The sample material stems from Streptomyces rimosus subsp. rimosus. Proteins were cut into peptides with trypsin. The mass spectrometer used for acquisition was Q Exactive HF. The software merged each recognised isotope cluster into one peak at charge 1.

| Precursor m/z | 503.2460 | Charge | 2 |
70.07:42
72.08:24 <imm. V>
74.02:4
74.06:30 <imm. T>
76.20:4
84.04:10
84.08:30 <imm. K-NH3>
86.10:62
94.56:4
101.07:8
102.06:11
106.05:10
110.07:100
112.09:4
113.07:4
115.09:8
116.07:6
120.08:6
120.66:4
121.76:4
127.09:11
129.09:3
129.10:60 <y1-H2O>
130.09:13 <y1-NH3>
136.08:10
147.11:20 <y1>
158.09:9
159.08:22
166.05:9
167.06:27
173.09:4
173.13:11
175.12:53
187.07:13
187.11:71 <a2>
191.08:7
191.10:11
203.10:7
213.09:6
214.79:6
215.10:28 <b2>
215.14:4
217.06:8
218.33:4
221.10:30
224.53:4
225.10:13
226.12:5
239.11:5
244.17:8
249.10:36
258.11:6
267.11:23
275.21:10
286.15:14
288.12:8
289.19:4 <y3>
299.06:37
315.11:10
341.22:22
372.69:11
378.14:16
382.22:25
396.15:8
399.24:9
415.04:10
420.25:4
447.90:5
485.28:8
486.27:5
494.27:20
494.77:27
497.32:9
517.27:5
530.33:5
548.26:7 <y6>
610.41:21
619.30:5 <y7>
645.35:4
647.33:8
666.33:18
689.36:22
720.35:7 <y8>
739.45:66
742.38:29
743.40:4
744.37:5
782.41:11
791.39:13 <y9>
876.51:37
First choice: DVATASGDAAK, 0.90
Modifications: none
Molecular formula: C40H68N12O18
Monoisotopic mass: 1004.4775 Da
Cleavages seen: 6 of 10
Protein: ABC transporter-binding protein (SRIMR7_25510, A0ABY3Z5F7)
Precursor neutral mass: 1004.477 Da
Order taken from the database: D1-V2, S6-D8